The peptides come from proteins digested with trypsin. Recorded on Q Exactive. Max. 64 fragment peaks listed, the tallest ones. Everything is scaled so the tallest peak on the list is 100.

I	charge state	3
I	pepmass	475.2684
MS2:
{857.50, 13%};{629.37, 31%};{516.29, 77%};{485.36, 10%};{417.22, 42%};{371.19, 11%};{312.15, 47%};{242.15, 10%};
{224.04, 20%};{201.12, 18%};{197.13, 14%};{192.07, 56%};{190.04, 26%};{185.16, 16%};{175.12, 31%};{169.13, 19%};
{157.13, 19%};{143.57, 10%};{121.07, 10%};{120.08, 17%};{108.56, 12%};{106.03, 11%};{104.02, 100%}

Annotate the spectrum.
175.12 [y1] | 417.22 [y3] | 516.29 [y4] | 629.37 [y5] | 242.15 [b3] | 371.19 [b4] | 157.13 [a2] | 312.15 [PVD internal]

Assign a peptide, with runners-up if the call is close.
LAGEPVDILVNQR
Chance of being right: 99%

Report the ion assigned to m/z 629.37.
The signal at m/z 629.37 is annotated y5: the last 5 residues (LVNQR), charge 1+.

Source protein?
Flagellar motor switch phosphatase FliY (fliY, P24073), residues 334 to 346.

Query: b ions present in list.
b3 and b4.